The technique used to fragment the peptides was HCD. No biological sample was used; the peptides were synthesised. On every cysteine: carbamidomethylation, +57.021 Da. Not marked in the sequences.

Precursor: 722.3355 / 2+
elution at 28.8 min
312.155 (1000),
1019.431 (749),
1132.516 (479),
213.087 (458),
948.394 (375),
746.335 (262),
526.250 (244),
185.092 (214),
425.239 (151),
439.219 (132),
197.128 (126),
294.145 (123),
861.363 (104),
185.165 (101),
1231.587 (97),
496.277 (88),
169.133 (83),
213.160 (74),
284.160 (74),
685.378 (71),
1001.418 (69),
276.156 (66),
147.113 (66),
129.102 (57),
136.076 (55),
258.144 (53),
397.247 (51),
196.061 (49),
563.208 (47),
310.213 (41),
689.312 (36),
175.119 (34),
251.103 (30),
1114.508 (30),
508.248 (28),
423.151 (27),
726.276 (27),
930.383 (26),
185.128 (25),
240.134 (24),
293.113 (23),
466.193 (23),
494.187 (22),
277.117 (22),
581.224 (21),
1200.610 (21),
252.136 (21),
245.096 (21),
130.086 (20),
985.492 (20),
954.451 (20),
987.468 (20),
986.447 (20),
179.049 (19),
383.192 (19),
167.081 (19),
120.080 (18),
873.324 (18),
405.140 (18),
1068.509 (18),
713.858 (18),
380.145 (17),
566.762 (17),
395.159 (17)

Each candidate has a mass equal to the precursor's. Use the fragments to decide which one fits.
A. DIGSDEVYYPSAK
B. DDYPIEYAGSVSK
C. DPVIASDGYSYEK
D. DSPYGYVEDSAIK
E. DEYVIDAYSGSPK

C
Totals of matched b and y ions: 1 for A, 1 for B, 16 for C, 1 for D and 1 for E.

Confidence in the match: confident, 99%
Fragment matches: 147.113 y1, 276.156 y2, 439.219 y3, 526.250 y4, 689.312 y5, 746.335 y6, 861.363 y7, 948.394 y8, 1019.431 y9, 1132.516 y10, 566.762 y10^2+, 1231.587 y11, 213.087 b2, 312.155 b3, 425.239 b4, 496.277 b5, 129.102 y1-H2O, 130.086 y1-NH3, 258.144 y2-H2O, 930.383 y8-H2O, 466.193 y8-NH3^2+, 1001.418 y9-H2O, 1114.508 y10-H2O, 294.145 b3-H2O, 185.092 a2, 284.160 a3, 397.247 a4, 169.133 int. PV-CO, 185.128 int. IA, 185.165 int. VI-CO, 197.128 int. PV, 213.160 int. VI, 251.103 int. YS, 293.113 int. YE, 310.213 int. PVI, 380.145 int. SYE, 423.151 int. SDGY, 136.076 Imm-Y